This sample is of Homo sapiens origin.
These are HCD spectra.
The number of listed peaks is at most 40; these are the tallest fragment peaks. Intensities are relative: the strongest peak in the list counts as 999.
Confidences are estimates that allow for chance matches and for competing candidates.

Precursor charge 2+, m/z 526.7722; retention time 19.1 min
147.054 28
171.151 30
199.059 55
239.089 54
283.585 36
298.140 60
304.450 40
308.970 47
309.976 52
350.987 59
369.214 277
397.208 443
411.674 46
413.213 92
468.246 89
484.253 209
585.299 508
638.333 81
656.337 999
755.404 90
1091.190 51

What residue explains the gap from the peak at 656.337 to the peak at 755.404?
The residue mass of valine (V) is 99.068, which matches the gap of 99.067.

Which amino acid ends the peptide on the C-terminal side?
Lysine, i.e. K.

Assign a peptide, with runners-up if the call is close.
[-17.0265]-QSVVATAHEK (confidence 99%)

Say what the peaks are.
y6 656.337
y5 585.299
b4 397.208
a4 369.214
y4 484.253
y3 413.213
y7 755.404
b5 468.246
y6-18 638.333
b3 298.140

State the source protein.
Amyloid-beta A4 precursor protein-binding family A member 2 (APBA2, Q99767), residues 706 to 715.

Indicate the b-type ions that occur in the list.
b3, b4 and b5.